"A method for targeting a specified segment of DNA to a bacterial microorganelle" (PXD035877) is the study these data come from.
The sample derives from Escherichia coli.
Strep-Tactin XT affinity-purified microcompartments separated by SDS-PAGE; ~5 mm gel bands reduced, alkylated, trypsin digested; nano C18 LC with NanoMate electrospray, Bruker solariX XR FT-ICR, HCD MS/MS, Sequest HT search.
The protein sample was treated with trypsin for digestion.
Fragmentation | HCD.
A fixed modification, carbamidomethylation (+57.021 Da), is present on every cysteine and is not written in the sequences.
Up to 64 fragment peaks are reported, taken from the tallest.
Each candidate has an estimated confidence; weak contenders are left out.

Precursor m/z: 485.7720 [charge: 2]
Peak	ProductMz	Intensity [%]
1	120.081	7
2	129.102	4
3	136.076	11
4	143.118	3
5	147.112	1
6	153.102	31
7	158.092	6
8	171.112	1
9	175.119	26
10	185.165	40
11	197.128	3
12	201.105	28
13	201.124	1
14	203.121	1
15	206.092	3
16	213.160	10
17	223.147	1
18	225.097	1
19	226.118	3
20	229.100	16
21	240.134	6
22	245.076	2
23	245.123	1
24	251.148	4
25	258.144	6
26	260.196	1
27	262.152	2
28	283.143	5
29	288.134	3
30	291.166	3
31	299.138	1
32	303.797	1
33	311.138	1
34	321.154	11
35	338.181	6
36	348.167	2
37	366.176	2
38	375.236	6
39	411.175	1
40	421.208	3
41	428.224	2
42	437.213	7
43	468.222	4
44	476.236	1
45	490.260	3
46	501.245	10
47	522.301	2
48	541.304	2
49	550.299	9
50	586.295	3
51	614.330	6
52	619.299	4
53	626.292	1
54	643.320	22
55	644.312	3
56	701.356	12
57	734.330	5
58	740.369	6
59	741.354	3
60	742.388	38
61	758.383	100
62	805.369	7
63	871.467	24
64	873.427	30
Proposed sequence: VLGSLYYR
Certainty: 99%
PTMs: none; Elemental formula: C46H71N11O12; Monoisotopic mass: 969.5284 Da; Share of listed intensity explained: 51%; Bonds covered: 7 of 7; Order taken from the database: none
Marked peaks: [(758.383, "y6"), (185.165, "a2"), (175.119, "y1"), (871.467, "y7"), (701.356, "y5"), (321.154, "y2-NH3"), (136.076, "imm Y"), (213.160, "b2"), (501.245, "y3"), (258.144, "int(LGS)"), (240.134, "int(LGS-H2O)"), (158.092, "y1-NH3"), (338.181, "y2"), (740.369, "y6-H2O"), (614.330, "y4"), (741.354, "y6-NH3"), (143.118, "int(LG-CO)"), (421.208, "int(GSLY)"), (201.124, "int(SL)"), (171.112, "int(LG)")]